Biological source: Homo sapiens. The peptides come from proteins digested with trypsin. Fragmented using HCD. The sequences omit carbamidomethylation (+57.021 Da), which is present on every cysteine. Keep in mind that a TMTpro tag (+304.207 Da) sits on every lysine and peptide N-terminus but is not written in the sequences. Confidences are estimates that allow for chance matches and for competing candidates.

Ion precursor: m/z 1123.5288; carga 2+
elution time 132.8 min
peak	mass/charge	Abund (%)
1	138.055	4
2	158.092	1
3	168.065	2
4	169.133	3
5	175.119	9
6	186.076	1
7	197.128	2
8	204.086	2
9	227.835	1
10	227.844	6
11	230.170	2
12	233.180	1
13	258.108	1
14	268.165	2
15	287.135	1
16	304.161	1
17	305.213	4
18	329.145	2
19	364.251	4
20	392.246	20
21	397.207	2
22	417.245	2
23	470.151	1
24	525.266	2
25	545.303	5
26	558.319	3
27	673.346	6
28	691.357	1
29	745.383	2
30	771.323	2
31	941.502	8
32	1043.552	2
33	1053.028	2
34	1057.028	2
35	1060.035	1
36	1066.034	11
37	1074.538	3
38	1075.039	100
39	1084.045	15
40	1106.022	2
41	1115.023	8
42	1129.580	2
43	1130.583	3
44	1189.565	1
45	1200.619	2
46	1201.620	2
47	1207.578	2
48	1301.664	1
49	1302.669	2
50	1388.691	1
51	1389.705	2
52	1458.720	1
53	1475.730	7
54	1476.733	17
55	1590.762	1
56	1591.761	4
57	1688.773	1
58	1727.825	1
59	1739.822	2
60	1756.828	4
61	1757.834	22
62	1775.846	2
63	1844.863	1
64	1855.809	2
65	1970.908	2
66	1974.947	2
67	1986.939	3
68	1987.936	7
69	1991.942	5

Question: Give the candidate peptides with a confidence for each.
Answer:
1. SPS[+79.9663]DSSTASTPVAEQIER, probability 0.95

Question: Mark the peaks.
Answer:
y1-NH3+ 158.092
y1+ 175.119
PVA internal 268.165
y2-NH3+ 287.135
y2+ 304.161
cleaved tag 305.213
AEQ internal 329.145
a1+ 364.251
b1+ 392.246
PVAE internal 397.207
y3+ 417.245
PVAEQ internal 525.266
y4+ 545.303
b3-H3PO4+ 558.319
b4-H3PO4+ 673.346
y6+ 745.383
b4+ 771.323
y8+ 941.502
parent-H3PO4++ 1074.538
parent-NH3++ 1115.023
y10+ 1129.580
y10+ iso1 1130.583
y11+ 1200.619
y11+ iso1 1201.620
b10-H3PO4+ 1207.578
y12+ 1301.664
y13+ 1388.691
y14+ 1475.730
y15+ 1590.762
y17-H3PO4+ 1756.828

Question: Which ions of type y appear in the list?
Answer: y1, y2, y3, y4, y6, y8, y10, y11, y12, y13, y14 and y15.

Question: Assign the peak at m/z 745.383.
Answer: The signal at m/z 745.383 corresponds to y6+, namely the last 6 residues (AEQIER), charge 1+.

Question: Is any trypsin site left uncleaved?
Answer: Zero missed sites.